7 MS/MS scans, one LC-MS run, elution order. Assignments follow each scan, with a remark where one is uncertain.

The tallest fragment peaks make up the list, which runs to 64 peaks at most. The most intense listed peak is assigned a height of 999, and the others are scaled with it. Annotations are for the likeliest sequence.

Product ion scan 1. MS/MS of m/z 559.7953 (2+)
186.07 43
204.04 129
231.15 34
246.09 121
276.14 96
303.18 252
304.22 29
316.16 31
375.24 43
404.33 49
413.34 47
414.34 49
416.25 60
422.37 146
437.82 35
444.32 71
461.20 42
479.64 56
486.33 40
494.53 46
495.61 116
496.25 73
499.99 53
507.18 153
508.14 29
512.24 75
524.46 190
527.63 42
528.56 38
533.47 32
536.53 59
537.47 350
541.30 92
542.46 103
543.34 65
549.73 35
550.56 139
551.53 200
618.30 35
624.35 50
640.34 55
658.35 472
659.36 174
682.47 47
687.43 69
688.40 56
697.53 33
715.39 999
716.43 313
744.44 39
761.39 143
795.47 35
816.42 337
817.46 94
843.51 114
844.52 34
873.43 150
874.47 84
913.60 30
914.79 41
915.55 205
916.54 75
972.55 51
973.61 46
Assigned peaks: 715.39 is y6, 716.43 is y6+i, 524.46 is y9(2+), 873.43 is b8, 422.37 is y7(2+), 550.56 is precursor-18(2+), 246.09 is y2, 843.51 is y7, 276.14 is b3, 541.30 is b6-17, 874.47 is b8+i, 404.33 is b4, 375.24 is y3, 744.44 is b7, 618.30 is y5, 844.52 is y7+i
Best hit: AGFKPGE[Carbamidomethyl]EVK
Posterior probability: 45%
Other candidates: AGFKPGEE[Carbamidomethyl]VK [15%]; AGFK[Carbamidomethyl]PGEEVK [15%]
Positional isomers that this scan does not fully resolve.

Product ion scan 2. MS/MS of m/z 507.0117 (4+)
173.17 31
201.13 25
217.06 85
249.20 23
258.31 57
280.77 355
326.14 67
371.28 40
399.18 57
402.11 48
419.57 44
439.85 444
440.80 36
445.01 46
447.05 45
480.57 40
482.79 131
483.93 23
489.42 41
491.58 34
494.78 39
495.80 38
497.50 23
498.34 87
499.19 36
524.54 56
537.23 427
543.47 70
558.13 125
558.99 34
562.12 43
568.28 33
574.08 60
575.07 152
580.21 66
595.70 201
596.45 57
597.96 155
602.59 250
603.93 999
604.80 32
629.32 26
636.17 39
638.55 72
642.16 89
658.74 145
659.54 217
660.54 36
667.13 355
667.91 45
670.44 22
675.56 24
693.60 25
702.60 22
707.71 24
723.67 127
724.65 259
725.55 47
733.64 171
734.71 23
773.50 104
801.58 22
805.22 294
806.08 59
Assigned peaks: no assignments
Best hit: unassigned

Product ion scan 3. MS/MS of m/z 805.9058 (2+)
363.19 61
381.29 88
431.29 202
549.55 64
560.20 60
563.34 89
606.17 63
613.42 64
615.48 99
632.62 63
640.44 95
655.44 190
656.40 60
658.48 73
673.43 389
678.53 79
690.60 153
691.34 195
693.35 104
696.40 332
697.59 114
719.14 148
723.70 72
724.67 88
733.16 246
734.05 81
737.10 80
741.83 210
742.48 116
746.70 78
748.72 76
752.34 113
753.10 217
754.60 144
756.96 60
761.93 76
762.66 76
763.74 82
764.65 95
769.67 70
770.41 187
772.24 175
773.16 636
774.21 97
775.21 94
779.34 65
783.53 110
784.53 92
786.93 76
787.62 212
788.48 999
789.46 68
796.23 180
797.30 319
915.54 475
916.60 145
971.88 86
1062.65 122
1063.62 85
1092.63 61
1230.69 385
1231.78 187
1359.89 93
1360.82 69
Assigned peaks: 915.54 is b7, 1230.69 is b10, 696.40 is y6, 797.30 is precursor-18(2+), 733.16 is b12(2+), 655.44 is y11(2+) or b11-18(2+), 1231.78 is b10+i, 916.60 is b7+i, 1062.65 is b8, 697.59 is y6+i, 783.53 is b6-17, 381.29 is y3, 1063.62 is b8+i, 678.53 is y6-18, 748.72 is y12(2+), 549.55 is y5, 363.19 is y3-18
Best hit: N[Deamidated]WTQIRDFPAPHK
Posterior probability: 80%
Other candidates: NWTQ[Deamidated]IRDFPAPHK [15%]
Positional isomers that this scan does not fully resolve.

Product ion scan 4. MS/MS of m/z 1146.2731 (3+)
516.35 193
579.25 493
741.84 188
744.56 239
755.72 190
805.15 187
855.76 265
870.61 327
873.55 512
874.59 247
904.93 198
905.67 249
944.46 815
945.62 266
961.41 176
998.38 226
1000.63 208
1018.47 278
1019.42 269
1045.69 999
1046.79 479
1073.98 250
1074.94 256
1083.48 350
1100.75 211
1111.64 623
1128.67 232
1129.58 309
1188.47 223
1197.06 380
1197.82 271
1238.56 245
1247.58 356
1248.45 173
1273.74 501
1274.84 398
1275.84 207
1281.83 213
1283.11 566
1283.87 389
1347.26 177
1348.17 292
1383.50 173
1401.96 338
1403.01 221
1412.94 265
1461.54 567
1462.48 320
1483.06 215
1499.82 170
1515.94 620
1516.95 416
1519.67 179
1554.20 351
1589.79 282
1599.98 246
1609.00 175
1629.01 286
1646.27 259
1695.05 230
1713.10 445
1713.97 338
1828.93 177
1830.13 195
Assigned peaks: 1045.69 is y10, 944.46 is y9, 1515.94 is y14, 1461.54 is b27(2+), 1283.11 is b24(2+), 873.55 is y8, 1273.74 is y12, 1046.79 is y10+i, 1516.95 is y14+i, 1274.84 is y12+i, 1197.06 is b22(2+), 1247.58 is b23(2+), 1554.20 is b29(2+), 1401.96 is y13, 1629.01 is y15, 1589.79 is b30(2+), 1018.47 is b19(2+), 945.62 is y9+i, 1646.27 is b31(2+), 1073.98 is y30(3+) or b20-18(2+), 874.59 is y8+i, 744.56 is y7, 1403.01 is y13+i, 1281.83 is b12, 904.93 is b17(2+), 516.35 is y5, 755.72 is b14(2+), 805.15 is b15(2+), 1828.93 is y17, 1347.26 is b25(2+), 1609.00 is b15, 1383.50 is y26(2+)
Best hit: AM[Oxidation]RVPTPNVSLVDLVAELNQEVTAEEVNAALK
Posterior probability: 99%

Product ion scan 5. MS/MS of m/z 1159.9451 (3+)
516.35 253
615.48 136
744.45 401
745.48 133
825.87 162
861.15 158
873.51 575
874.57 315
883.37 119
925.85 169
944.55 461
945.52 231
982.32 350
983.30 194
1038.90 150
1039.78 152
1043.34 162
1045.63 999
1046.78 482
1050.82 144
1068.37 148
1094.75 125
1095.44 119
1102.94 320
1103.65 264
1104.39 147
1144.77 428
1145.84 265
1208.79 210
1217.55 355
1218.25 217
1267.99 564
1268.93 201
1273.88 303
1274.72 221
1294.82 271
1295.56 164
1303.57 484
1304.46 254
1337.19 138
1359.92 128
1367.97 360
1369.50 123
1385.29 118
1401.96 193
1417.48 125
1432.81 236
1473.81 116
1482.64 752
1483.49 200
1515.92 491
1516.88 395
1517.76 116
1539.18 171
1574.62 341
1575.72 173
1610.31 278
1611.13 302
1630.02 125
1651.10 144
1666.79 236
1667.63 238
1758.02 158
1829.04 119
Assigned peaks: 1045.63 is y10, 1482.64 is y28(2+), 873.51 is y8, 1267.99 is b24(2+), 1515.92 is y14, 1303.57 is b25(2+), 1046.78 is y10+i, 944.55 is y9, 1144.77 is y11, 744.45 is y7, 1516.88 is y14+i, 1367.97 is b26(2+), 1217.55 is b23(2+), 982.32 is b19(2+), 1574.62 is b30(2+), 1102.94 is b21(2+), 874.57 is y8+i, 1273.88 is y12, 1610.31 is y30(2+) or b31(2+), 1145.84 is y11+i, 516.35 is y5, 945.52 is y9+i, 1274.72 is y12+i, 1539.18 is b29(2+), 925.85 is b18(2+), 825.87 is b16(2+), 1758.02 is y16, 861.15 is b17(2+), 615.48 is y6, 745.48 is y7+i, 1829.04 is y17
Best hit: GAMRVPTPNVSLVDLVAELNQEVTAEEVNAALK
Posterior probability: 99%

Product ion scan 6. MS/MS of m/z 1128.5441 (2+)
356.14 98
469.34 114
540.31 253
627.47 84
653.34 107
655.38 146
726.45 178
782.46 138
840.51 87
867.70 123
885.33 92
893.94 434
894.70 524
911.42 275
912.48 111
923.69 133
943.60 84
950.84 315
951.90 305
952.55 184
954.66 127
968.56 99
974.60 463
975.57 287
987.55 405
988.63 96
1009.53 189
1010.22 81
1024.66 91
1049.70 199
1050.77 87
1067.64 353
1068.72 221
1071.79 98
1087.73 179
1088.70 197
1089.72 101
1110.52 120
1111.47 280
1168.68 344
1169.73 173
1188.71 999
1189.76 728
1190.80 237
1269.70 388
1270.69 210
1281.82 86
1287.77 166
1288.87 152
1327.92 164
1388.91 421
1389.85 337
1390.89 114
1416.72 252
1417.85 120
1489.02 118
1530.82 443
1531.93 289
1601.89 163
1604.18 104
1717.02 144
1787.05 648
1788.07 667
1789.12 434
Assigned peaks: 1530.82 is y13, 987.55 is b9, 1269.70 is y11, 1168.68 is y10, 1531.93 is y13+i, 1111.47 is y9, 911.42 is y7, 540.31 is y4, 1416.72 is y12, 1270.69 is y11+i, 1088.70 is b10, 1009.53 is y18(2+), 726.45 is b7, 1169.73 is y10+i, 1601.89 is y14, 655.38 is b6, 1717.02 is b16, 782.46 is y6, 923.69 is y16(2+), 1417.85 is y12+i, 912.48 is y7+i, 653.34 is y5, 1089.72 is b10+i, 988.63 is b9+i, 1024.66 is y8, 840.51 is b8, 627.47 is a6
Best hit: [Delta:H(2)C(2)]-VIDGPFANFTGSIEEIDYDK
Posterior probability: 85%

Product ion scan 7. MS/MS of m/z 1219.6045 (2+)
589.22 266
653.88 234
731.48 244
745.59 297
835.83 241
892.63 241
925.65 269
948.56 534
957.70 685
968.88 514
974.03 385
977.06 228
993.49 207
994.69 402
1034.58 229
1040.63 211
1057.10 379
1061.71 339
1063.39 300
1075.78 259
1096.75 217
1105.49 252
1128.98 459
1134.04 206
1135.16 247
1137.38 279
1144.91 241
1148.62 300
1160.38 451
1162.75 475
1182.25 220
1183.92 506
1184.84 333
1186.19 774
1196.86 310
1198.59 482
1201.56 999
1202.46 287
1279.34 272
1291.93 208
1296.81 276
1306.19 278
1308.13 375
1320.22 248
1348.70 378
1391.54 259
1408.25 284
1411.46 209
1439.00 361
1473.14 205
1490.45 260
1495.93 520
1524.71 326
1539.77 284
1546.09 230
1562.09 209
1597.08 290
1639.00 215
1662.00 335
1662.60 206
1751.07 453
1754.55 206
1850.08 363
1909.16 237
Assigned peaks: no assignments
Best hit: no confident match

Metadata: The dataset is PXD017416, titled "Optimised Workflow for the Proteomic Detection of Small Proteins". The sample comes from Bacillus subtilis subsp. subtilis str. 168. It compares small protein enrichment on small-pore solid phase material, alternative proteases to trypsin (Lys-C, Arg-C, chymotrypsin) and a proteogenomic search database, and applies the protocol to cells grown under 14 conditions. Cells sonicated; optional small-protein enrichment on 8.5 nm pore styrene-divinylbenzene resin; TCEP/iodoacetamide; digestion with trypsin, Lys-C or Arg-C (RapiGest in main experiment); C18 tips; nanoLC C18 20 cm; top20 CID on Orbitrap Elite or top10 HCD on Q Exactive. Experimental condition: strain: 168 trp+; material: cells (intracellular proteins); extract: Lys-C digest; method: LTQ Orbitrap Elite, CID. Protease: trypsin. These are CID spectra. Fragment tolerance: 0.5 m/z.